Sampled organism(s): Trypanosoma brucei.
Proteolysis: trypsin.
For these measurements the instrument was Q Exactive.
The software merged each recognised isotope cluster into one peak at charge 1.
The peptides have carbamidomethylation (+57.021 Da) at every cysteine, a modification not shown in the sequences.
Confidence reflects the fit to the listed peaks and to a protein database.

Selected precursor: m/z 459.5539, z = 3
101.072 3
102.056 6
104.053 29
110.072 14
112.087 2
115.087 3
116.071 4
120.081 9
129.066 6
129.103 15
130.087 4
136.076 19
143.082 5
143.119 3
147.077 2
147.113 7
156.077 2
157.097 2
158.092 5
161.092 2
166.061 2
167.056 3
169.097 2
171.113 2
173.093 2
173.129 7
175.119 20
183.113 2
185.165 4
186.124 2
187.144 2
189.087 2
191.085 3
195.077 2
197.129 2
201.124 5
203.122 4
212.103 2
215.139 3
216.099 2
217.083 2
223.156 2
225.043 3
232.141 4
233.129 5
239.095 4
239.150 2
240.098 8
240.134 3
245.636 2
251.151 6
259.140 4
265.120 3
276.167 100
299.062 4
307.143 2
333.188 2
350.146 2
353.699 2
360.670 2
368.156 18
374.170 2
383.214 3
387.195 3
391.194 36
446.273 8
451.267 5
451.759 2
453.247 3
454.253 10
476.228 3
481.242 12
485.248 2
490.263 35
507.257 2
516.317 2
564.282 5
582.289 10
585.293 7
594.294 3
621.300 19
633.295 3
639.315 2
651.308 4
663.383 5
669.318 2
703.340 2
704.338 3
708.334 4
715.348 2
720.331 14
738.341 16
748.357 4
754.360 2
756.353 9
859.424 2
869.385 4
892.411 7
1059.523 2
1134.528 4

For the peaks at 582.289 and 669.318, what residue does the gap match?
The peaks are 87.029 apart, matching serine (S) with residue mass 87.032.

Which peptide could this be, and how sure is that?
TEHLTSSMVDTR, firm

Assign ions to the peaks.
  102.056 imm(E)
  104.053 imm(M)
  110.072 imm(H)
  112.087 imm(R-NH3)
  158.092 y1-NH3
  161.092 int(TS-CO)
  175.119 y1
  187.144 int(LT-CO)
  189.087 int(TS)
  197.129 int(LT-H2O)
  215.139 int(LT)
  217.083 int(DT)
  223.156 int(HL-CO)
  245.636 y4^2+
  251.151 int(HL)
  259.140 y2-NH3
  276.167 y2
  350.146 b3-H2O
  368.156 b3
  374.170 y3-NH3
  391.194 y3
  453.247 a4
  481.242 b4
  490.263 y4
  564.282 b5-H2O
  582.289 b5
  621.300 y5
  651.308 b6-H2O
  669.318 b6
  708.334 y6
  738.341 b7-H2O
  756.353 b7
  869.385 b8-H2O

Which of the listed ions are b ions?
b3, b4, b5, b6 and b7.

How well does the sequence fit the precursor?
Calculation gives m/z 459.5540, hence an error of -0.2 ppm.

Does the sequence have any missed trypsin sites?
None.